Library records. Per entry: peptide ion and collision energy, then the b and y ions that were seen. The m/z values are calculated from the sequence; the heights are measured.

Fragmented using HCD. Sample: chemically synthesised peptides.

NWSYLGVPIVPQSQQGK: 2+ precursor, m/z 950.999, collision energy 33
147.113 | 2 [y1]
204.134 | 2 [y2]
301.130 | 23 [b2]
332.193 | 2 [y3]
388.162 | 7 [b3]
460.251 | 2 [y4]
547.283 | 16 [y5]
551.225 | 1 [b4]
664.309 | 2 [b5]
675.342 | 2 [y6]
721.330 | 5 [b6]
772.395 | 100 [y7]
820.399 | 4 [b7]
871.463 | 15 [y8]
984.547 | 2 [y9]
1081.600 | 79 [y10]
1180.668 | 4 [y11]
1237.690 | 13 [y12]
1350.774 | 5 [y13]
1513.837 | 1 [y14]
1600.869 | 2 [y15]

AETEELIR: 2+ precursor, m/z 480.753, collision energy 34
175.119 | 25 [y1]
201.087 | 31 [b2]
288.203 | 13 [y2]
302.135 | 3 [b3]
380.714 | 1 [y6(2+)]
401.287 | 22 [y3]
431.177 | 1 [b4]
445.235 | 1 [y7(2+)]
530.330 | 47 [y4]
659.372 | 33 [y5]
760.420 | 100 [y6]
889.463 | 6 [y7]

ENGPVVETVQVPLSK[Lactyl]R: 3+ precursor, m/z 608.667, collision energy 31
175.119 | 22 [y1]
244.093 | 3 [b2]
288.179 | 1 [y4(2+)]
301.114 | 6 [b3]
336.706 | 32 [y5(2+)]
375.235 | 2 [y2]
398.167 | 1 [b4]
462.267 | 6 [y3]
497.235 | 3 [b5]
575.351 | 7 [y4]
596.304 | 3 [b6]
672.404 | 100 [y5]
725.346 | 2 [b7]
771.472 | 13 [y6]
826.394 | 11 [b8]
899.531 | 15 [y7]
925.463 | 3 [b9]
998.599 | 1 [y8]
1053.521 | 2 [b10]
1152.589 | 1 [b11]

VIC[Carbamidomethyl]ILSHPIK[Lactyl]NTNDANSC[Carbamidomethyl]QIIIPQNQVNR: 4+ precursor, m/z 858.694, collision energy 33
175.119 | 4 [y1]
213.160 | 9 [b2]
289.162 | 3 [y2]
388.230 | 2 [y3]
428.225 | 19 [y7(2+)]
484.767 | 4 [y8(2+)]
516.289 | 2 [y4]
630.332 | 6 [y5]
758.390 | 5 [y6]
855.443 | 100 [y7]
968.527 | 24 [y8]
1081.611 | 27 [y9]
1119.536 | 1 [b19(2+)]
1194.695 | 7 [y10]
1322.754 | 3 [y11]

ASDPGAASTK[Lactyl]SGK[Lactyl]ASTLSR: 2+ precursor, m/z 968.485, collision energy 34
175.119 | 12 [y1]
262.151 | 13 [y2]
274.103 | 5 [b3]
375.235 | 7 [y3]
428.178 | 10 [b5]
476.283 | 12 [y4]
499.215 | 25 [b6]
563.315 | 18 [y5]
570.252 | 24 [b7]
634.352 | 25 [y6]
657.284 | 7 [b8]
831.936 | 44 [y16(2+)]
834.468 | 9 [y7]
891.489 | 48 [y8]
978.521 | 78 [y9]
1045.480 | 3 [b11]
1178.638 | 47 [y10]
1279.685 | 47 [y11]
1366.717 | 100 [y12]
1437.754 | 70 [y13]
1508.792 | 15 [y14]
1565.813 | 16 [y15]
1662.866 | 10 [y16]

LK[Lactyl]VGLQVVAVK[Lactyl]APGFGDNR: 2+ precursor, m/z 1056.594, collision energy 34
175.119 | 88 [y1]
289.162 | 71 [y2]
314.207 | 82 [b2]
413.276 | 32 [b3]
461.210 | 10 [y4]
470.297 | 23 [b4]
711.440 | 14 [b6]
762.353 | 100 [y7]
810.508 | 11 [b7]
833.390 | 62 [y8]
1033.506 | 60 [y9]
1132.575 | 39 [y10]
1203.612 | 86 [y11]
1302.680 | 74 [y12]
1401.749 | 43 [y13]
1529.807 | 36 [y14]
1699.913 | 38 [y16]
1798.981 | 11 [y17]

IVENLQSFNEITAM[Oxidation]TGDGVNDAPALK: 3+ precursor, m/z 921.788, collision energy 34
147.113 | 55 [y1]
213.160 | 26 [b2]
260.197 | 38 [y2]
342.202 | 13 [b3]
428.287 | 100 [y4]
456.245 | 33 [b4]
499.324 | 35 [y5]
614.351 | 18 [y6]
728.394 | 35 [y7]
931.488 | 24 [b8]
1157.580 | 20 [y12]
1174.574 | 32 [b10]

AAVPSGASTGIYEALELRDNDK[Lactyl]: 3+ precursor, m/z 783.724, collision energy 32
110.071 | 42 [y1(2+)]
143.081 | 55 [b2]
242.150 | 43 [b3]
339.203 | 7 [b4]
426.235 | 7 [b5]
481.233 | 3 [y7(2+)]
537.775 | 16 [y8(2+)]
573.293 | 5 [y9(2+)]
719.332 | 13 [y5]
719.346 | 13 [y11(2+)]
742.373 | 16 [b9]
775.888 | 6 [y12(2+)]
804.399 | 40 [y13(2+)]
854.923 | 6 [y14(2+)]
898.439 | 40 [y15(2+)]
933.958 | 2 [y16(2+)]
951.484 | 2 [b19(2+)]
961.458 | 16 [y7]
962.468 | 55 [y17(2+)]
1005.984 | 96 [y18(2+)]
1008.505 | 5 [b20(2+)]
1054.511 | 100 [y19(2+)]
1074.543 | 16 [y8]
1075.542 | 8 [b12]
1145.580 | 35 [y9]
1274.622 | 10 [y10]
1275.622 | 12 [b14]
1388.706 | 3 [b15]
1437.686 | 2 [y11]
1517.748 | 3 [b16]
1607.791 | 11 [y13]
1795.871 | 5 [y15]

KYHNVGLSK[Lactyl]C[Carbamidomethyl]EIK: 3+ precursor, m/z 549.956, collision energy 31
147.113 | 100 [y1]
260.197 | 66 [y2]
272.137 | 50 [b4(2+)]
292.166 | 18 [b2]
321.672 | 34 [b5(2+)]
350.182 | 83 [b6(2+)]
389.239 | 17 [y3]
406.724 | 43 [b7(2+)]
418.713 | 9 [y6(2+)]
429.224 | 35 [b3]
450.240 | 7 [b8(2+)]
503.766 | 16 [y8(2+)]
543.267 | 25 [b4]
642.336 | 23 [b5]
699.357 | 45 [b6]
812.441 | 9 [b7]
836.418 | 2 [y6]
899.473 | 14 [b8]
1006.524 | 41 [y8]
1099.589 | 2 [b9]

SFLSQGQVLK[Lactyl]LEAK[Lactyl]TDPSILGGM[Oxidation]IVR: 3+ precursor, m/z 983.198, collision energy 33
175.119 | 46 [y1]
235.108 | 29 [b2]
274.187 | 22 [y2]
348.192 | 19 [b3]
387.271 | 4 [y3]
435.224 | 5 [b4]
529.805 | 15 [y10(2+)]
563.282 | 5 [b5]
591.328 | 8 [y5]
648.350 | 41 [y6]
748.362 | 4 [b7]
761.434 | 41 [y7]
847.431 | 15 [b8]
874.518 | 9 [y8]
960.515 | 12 [b9]
961.550 | 11 [y9]
1058.603 | 100 [y10]
1160.631 | 11 [b10]
1173.630 | 29 [y11]
1273.715 | 7 [b11]
1274.677 | 31 [y12]
1402.758 | 4 [b12]
1473.795 | 4 [b13]
1474.793 | 13 [y13]
1545.830 | 6 [y14]
1674.873 | 4 [y15]
1787.957 | 3 [y16]

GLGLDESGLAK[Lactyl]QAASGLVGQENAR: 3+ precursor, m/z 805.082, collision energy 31
171.113 | 15 [b2]
175.119 | 14 [y1]
228.134 | 19 [b3]
246.156 | 5 [y2]
337.664 | 1 [y6(2+)]
341.218 | 11 [b4]
360.199 | 8 [y3]
387.199 | 8 [y7(2+)]
456.245 | 3 [b5]
489.242 | 12 [y4]
557.293 | 12 [b11(2+)]
585.288 | 8 [b6]
586.805 | 1 [y12(2+)]
617.300 | 13 [y5]
621.322 | 2 [b12(2+)]
656.841 | 12 [b13(2+)]
672.320 | 2 [b7]
674.322 | 100 [y6]
692.359 | 4 [b14(2+)]
729.341 | 1 [b8]
764.386 | 1 [b16(2+)]
773.390 | 50 [y7]
786.410 | 1 [y15(2+)]
842.425 | 12 [b9]
870.462 | 2 [b18(2+)]
886.474 | 10 [y8]
913.463 | 11 [b10]
943.496 | 21 [y9]
963.002 | 1 [b20(2+)]
1030.528 | 27 [y10]
1084.545 | 1 [b22(2+)]
1101.565 | 19 [y11]
1113.579 | 6 [b11]
1120.064 | 1 [b23(2+)]
1172.602 | 10 [y12]
1241.637 | 4 [b12]
1300.660 | 5 [y13]
1312.674 | 1 [b13]
1383.711 | 5 [b14]
1500.776 | 1 [y14]
1527.765 | 5 [b16]

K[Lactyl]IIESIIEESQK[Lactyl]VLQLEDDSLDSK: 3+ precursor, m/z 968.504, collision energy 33
147.113 | 95 [y1]
234.145 | 59 [y2]
314.207 | 100 [b2]
349.172 | 40 [y3]
427.292 | 38 [b3]
549.288 | 70 [y5]
664.315 | 26 [y6]
756.450 | 27 [b6]
771.917 | 35 [b12(2+)]
908.384 | 71 [y8]
1021.468 | 80 [y9]
1149.527 | 43 [y10]
1262.611 | 84 [y11]
1342.710 | 33 [b11]
1361.679 | 44 [y12]

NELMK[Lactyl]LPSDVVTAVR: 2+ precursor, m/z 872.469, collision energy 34
175.119 | 9 [y1]
244.093 | 24 [b2]
274.187 | 1 [y2]
345.224 | 2 [y3]
357.177 | 35 [b3]
446.272 | 2 [y4]
472.264 | 1 [y9(2+)]
488.217 | 6 [b4]
545.341 | 2 [y5]
644.409 | 13 [y6]
688.333 | 6 [b5]
759.436 | 1 [y7]
801.417 | 1 [b6]
846.468 | 1 [y8]
943.521 | 100 [y9]
1056.605 | 31 [y10]
1256.721 | 20 [y11]
1387.761 | 12 [y12]
1500.845 | 3 [y13]